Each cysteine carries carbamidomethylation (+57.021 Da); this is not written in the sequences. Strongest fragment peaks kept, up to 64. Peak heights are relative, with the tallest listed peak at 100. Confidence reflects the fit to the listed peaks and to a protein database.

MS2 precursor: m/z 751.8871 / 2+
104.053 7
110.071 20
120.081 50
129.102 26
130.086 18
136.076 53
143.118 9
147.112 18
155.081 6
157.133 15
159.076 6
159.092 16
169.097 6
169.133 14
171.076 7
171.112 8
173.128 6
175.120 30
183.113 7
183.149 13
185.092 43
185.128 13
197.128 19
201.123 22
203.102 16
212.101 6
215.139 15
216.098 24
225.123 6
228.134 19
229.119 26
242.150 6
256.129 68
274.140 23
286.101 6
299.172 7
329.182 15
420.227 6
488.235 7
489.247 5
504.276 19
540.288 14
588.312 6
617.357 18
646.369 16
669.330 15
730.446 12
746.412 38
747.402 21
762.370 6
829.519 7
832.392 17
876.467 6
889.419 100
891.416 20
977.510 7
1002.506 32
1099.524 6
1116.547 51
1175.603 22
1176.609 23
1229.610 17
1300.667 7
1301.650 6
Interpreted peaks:
Imm-F 120.081
Imm-Y 136.076
int(LG-CO) 143.118
int(AL-CO) 157.133
int(LG) 171.112
y1 175.120
b2-H2O 185.092
int(AL) 185.128
b2 203.102
int(LN) 228.134
b3-H2O 256.129
b3 274.140
int(ALN) 299.172
y4 540.288
y5 669.330
y6 832.392
y7 889.419
y8 1002.506
y9-NH3 1099.524
y9 1116.547
y10 1229.610
y11 1300.667
Likeliest peptide: TTALNLGYEAFFR
ID confidence: 0.99
Modified residues: none
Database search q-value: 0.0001
Order not shown by the fragments: A10-F12

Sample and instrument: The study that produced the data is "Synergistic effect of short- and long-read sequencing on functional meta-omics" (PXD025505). The study compares short-read, long-read and hybrid metagenomic assemblies for gene and protein prediction. For one human fecal sample from a healthy volunteer, metatranscriptomic and metaproteomic data were used to check the metagenome-based protein predictions. The single metaproteomic run is searched against the predicted protein databases. Proteins co-extracted from frozen feces (Qiagen AllPrep, APP buffer precipitation); 1 µg run into one SDS gel band, in-gel reduction, alkylation and trypsin digestion; nanoLC-MS/MS with a 120 min gradient on a Q Exactive HF, data-dependent top-10. Experimental condition: organism: human gut metagenome; material: feces; clinical group: healthy; extract: protein fraction from sequential DNA/RNA/protein extraction, in-gel tryptic digest. Digestion: trypsin. Acquisition was done on Q Exactive HF.